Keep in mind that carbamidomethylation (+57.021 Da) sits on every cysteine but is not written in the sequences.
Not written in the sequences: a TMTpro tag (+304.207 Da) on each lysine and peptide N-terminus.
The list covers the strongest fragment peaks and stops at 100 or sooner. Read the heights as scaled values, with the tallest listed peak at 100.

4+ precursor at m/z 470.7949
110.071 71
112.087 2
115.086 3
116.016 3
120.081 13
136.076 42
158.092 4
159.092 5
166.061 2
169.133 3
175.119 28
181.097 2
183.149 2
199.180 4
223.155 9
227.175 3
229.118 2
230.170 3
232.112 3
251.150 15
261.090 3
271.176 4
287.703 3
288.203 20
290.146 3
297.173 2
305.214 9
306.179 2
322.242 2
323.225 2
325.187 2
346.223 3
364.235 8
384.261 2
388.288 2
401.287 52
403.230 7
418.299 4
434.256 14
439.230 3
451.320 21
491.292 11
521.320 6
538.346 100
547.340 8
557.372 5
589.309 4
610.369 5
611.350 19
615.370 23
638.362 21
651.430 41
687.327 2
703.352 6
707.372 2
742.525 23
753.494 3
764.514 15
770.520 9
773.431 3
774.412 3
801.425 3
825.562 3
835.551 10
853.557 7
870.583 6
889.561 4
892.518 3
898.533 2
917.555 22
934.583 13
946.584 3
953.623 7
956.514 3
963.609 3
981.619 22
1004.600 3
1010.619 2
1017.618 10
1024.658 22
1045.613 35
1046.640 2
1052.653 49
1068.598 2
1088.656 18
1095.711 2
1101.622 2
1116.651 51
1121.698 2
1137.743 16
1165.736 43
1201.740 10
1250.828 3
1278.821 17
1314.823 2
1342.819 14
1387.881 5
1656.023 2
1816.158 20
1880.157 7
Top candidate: IRPVM(ox)QALLHIIR
Probability: 0.99
Also possible: nothing close
Chemical formula: C79[13C]7H151N23[15N]2O19S; Precursor error: -0.5 ppm; Explained intensity: 68%; Cleavages seen: 11 of 12; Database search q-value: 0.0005; Precursor neutral mass: 1879.150 Da
Explained peaks: 110.071: imm(H), 112.087: imm(R-NH3), 158.092: y1-NH3, 175.119: y1, 199.180: int(LL-CO), 223.155: int(LH-CO), 227.175: int(LL), 251.150: int(LH), 271.176: y2-NH3, 287.703: b2²⁺, 288.203: y2, 305.214: whole tag, 364.235: int(LLH), 384.261: y3-NH3, 401.287: y3, 418.299: b1, 521.320: y4-NH3, 538.346: y4, 557.372: b2-NH3, 615.370: b8²⁺, 651.430: y5, 742.525: a4, 753.494: b4-NH3, 764.514: y6, 770.520: b4, 835.551: y7, 853.557: b5-CH4SO, 889.561: a5, 917.555: b5, 946.584: y8-NH3, 963.609: y8, 981.619: b6-CH4SO, 1017.618: a6, 1045.613: b6, 1046.640: y9-CH4SO, 1052.653: b7-CH4SO, 1088.656: a7, 1116.651: b7, 1165.736: b8-CH4SO, 1278.821: b9-CH4SO, 1314.823: a9, 1342.819: b9, 1880.157: p

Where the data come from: The sample was taken from Rattus norvegicus. Recorded for this sample: material: hippocampus; time: young adult (8 weeks old at start); tmt mix: ethanol gavage and water gavage rats; fraction: 24. Cleavage enzyme: trypsin. Which instrument? Q Exactive HF.